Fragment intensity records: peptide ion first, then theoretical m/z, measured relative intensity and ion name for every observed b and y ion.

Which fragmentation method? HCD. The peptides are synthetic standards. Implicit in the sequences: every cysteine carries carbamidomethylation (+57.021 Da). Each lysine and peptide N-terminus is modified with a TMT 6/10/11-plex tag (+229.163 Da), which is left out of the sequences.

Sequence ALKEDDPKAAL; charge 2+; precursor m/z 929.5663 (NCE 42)
301.207 = 45.0 <b1>
414.291 = 22.0 <b2>
508.313 = 7.0 <b5^2>
565.827 = 19.0 <b6^2>
631.434 = 10.0 <y4>
722.924 = 1.0 <y9^2>
728.487 = 100.0 <y5>
771.549 = 13.0 <b3>
792.982 = 6.0 <b8^2>
828.500 = 3.0 <b9^2>
843.514 = 7.0 <y6>
864.019 = 1.0 <b10^2>
900.592 = 8.0 <b4>
958.541 = 3.0 <y7>
1015.619 = 25.0 <b5>
1087.583 = 3.0 <y8>
1130.646 = 65.0 <b6>

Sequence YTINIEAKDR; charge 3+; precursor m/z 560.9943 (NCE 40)
175.119 = 100.0 <y1>
290.146 = 5.5 <y2>
324.206 = 1.1 <y3^2>
359.724 = 31.9 <y4^2>
393.234 = 31.9 <b1>
424.245 = 4.4 <y5^2>
480.787 = 4.4 <y6^2>
494.281 = 54.9 <b2>
537.809 = 6.6 <y7^2>
594.351 = 7.7 <y8^2>
607.365 = 31.9 <b3>
644.875 = 17.6 <y9^2>
647.404 = 2.2 <y3>
696.419 = 3.3 <b8^2>
718.441 = 12.1 <y4>
721.408 = 57.1 <b4>
753.932 = 25.3 <b9^2>
834.492 = 11.0 <b5>
847.484 = 12.1 <y5>
960.568 = 6.6 <y6>
963.535 = 9.9 <b6>
1034.572 = 4.4 <b7>
1074.610 = 13.2 <y7>
1187.695 = 4.4 <y8>
1288.742 = 4.4 <y9>

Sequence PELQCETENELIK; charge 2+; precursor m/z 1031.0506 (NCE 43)
327.223 = 2.0 <b1>
376.276 = 69.0 <y1>
456.266 = 100.0 <b2>
489.360 = 24.0 <y2>
569.350 = 33.0 <b3>
602.444 = 14.0 <y3>
697.408 = 35.0 <b4>
731.486 = 5.0 <y4>
845.529 = 5.0 <y5>
857.439 = 11.0 <b5>
974.572 = 2.0 <y6>
986.481 = 12.0 <b6>
1075.620 = 2.0 <y7>
1087.529 = 5.0 <b7>
1204.662 = 1.0 <y8>
1216.572 = 6.0 <b8>
1330.615 = 5.0 <b9>
1364.693 = 1.0 <y9>
1459.657 = 3.0 <b10>

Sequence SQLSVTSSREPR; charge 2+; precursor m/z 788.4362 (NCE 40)
175.119 = 48.0 <y1>
272.172 = 100.0 <y2>
317.202 = 27.0 <b1>
401.214 = 8.0 <y3>
445.261 = 37.0 <b2>
558.345 = 17.0 <b3>
588.333 = 20.0 <b9^2>
645.377 = 31.0 <b4>
652.854 = 6.0 <b10^2>
701.380 = 14.0 <b11^2>
744.445 = 14.0 <b5>
845.493 = 13.0 <b6>
932.525 = 7.0 <b7>
1018.528 = 9.0 <y9>
1019.557 = 6.0 <b8>
1175.658 = 8.0 <b9>
1259.670 = 8.0 <y11>
1304.701 = 12.0 <b10>

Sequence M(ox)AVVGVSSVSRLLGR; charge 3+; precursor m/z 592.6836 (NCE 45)
173.116 = 2.0 <y3^2>
175.119 = 100.0 <y1>
232.140 = 28.3 <y2>
307.708 = 7.1 <y5^2>
345.224 = 28.3 <y3>
351.224 = 7.1 <y6^2>
377.206 = 17.2 <b1>
400.759 = 14.1 <y7^2>
444.275 = 15.1 <y8^2>
448.243 = 32.3 <b2>
458.309 = 48.5 <y4>
487.791 = 13.1 <y9^2>
537.325 = 9.1 <y10^2>
547.311 = 32.3 <b3>
565.836 = 22.2 <y11^2>
615.370 = 34.4 <y12^2>
646.380 = 12.1 <b4>
664.904 = 26.3 <y13^2>
700.423 = 56.5 <y14^2>
701.442 = 17.2 <y6>
703.401 = 26.3 <b5>
801.466 = 4.0 <b14^2>
802.469 = 6.1 <b6>
887.542 = 6.1 <y8>
974.574 = 54.5 <y9>
1073.643 = 31.3 <y10>
1130.664 = 20.2 <y11>
1229.732 = 11.1 <y12>
1399.838 = 7.1 <y14>

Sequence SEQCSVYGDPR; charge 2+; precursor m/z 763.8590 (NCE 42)
175.119 = 36.0 <y1>
272.172 = 100.0 <y2>
317.202 = 5.0 <b1>
446.245 = 8.0 <b2>
574.303 = 5.0 <b3>
706.352 = 4.0 <y6>
734.334 = 5.0 <b4>
793.384 = 4.0 <y7>
821.366 = 9.0 <b5>
920.435 = 4.0 <b6>
1083.498 = 1.0 <b7>
1255.546 = 3.0 <b9>

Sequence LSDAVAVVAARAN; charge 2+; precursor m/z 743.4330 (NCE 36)
133.061 = 6.0 <y1>
204.098 = 8.0 <y2>
343.254 = 58.0 <b1>
360.199 = 3.0 <y3>
430.286 = 18.0 <b2>
431.236 = 5.0 <y4>
502.273 = 10.0 <y5>
545.313 = 100.0 <b3>
601.342 = 10.0 <y6>
616.350 = 33.0 <b4>
641.888 = 64.0 <b11^2>
677.406 = 21.0 <b12^2>
700.410 = 11.0 <y7>
715.419 = 39.0 <b5>
771.447 = 19.0 <y8>
786.456 = 53.0 <b6>
870.516 = 9.0 <y9>
885.524 = 33.0 <b7>
941.553 = 39.0 <y10>
984.593 = 12.0 <b8>
1055.630 = 7.0 <b9>
1056.580 = 8.0 <y11>
1143.612 = 22.0 <y12>

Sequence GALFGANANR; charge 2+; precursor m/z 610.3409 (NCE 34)
175.119 = 100.0 <y1>
273.143 = 3.0 <y5^2>
287.192 = 32.0 <b1>
289.162 = 10.0 <y2>
358.229 = 65.0 <b2>
360.199 = 11.0 <y3>
471.313 = 77.0 <b3>
474.242 = 6.0 <y4>
545.279 = 7.0 <y5>
618.381 = 59.0 <b4>
675.403 = 45.0 <b5>
746.440 = 43.0 <b6>
749.369 = 35.0 <y7>
860.483 = 33.0 <b7>
862.453 = 22.0 <y8>
931.520 = 22.0 <b8>
933.490 = 13.0 <y9>
1045.563 = 28.0 <b9>

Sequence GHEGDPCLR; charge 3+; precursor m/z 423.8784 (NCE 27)
175.119 = 7.0 <y1>
212.629 = 19.0 <b2^2>
273.147 = 34.0 <y4^2>
277.150 = 25.0 <b3^2>
287.192 = 4.0 <b1>
288.203 = 4.0 <y2>
305.661 = 22.0 <b4^2>
330.660 = 1.0 <y5^2>
363.174 = 100.0 <b5^2>
411.701 = 2.0 <b6^2>
424.251 = 31.0 <b2>
448.234 = 8.0 <y3>
491.716 = 2.0 <b7^2>
545.286 = 86.0 <y4>
553.293 = 1.0 <b3>
610.315 = 1.0 <b4>
660.313 = 5.0 <y5>
717.335 = 12.0 <y6>
725.342 = 11.0 <b5>
846.377 = 4.0 <y7>

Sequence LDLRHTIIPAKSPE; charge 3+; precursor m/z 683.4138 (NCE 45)
148.060 = 8.0 <y1>
245.113 = 50.0 <y2>
332.145 = 6.0 <y3>
343.254 = 19.0 <b1>
364.237 = 10.0 <b4^2>
429.250 = 4.0 <y6^2>
432.766 = 4.0 <b5^2>
458.281 = 100.0 <b2>
483.290 = 13.0 <b6^2>
539.832 = 12.0 <b7^2>
571.365 = 14.0 <b3>
596.374 = 14.0 <b8^2>
644.901 = 4.0 <b9^2>
680.419 = 5.0 <b10^2>
689.403 = 11.0 <y4>
727.466 = 10.0 <b4>
760.440 = 9.0 <y5>
795.980 = 8.0 <y12^2>
857.493 = 37.0 <y6>
965.573 = 3.0 <b6>
970.577 = 7.0 <y7>
1078.657 = 5.0 <b7>
1191.741 = 3.0 <b8>

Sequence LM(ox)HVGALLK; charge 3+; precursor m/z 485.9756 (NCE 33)
245.184 = 1.0 <y2^2>
301.726 = 2.0 <y3^2>
314.178 = 87.0 <b3^2>
343.254 = 5.0 <b1>
363.712 = 23.0 <b4^2>
376.276 = 77.0 <y1>
392.223 = 69.0 <b5^2>
415.289 = 1.0 <y6^2>
427.741 = 64.0 <b6^2>
484.283 = 12.0 <b7^2>
489.360 = 96.0 <y2>
490.290 = 26.0 <b2>
540.826 = 1.0 <b8^2>
602.444 = 38.0 <y3>
627.349 = 62.0 <b3>
673.481 = 20.0 <y4>
726.417 = 1.0 <b4>
730.502 = 100.0 <y5>
829.571 = 7.0 <y6>
854.476 = 3.0 <b6>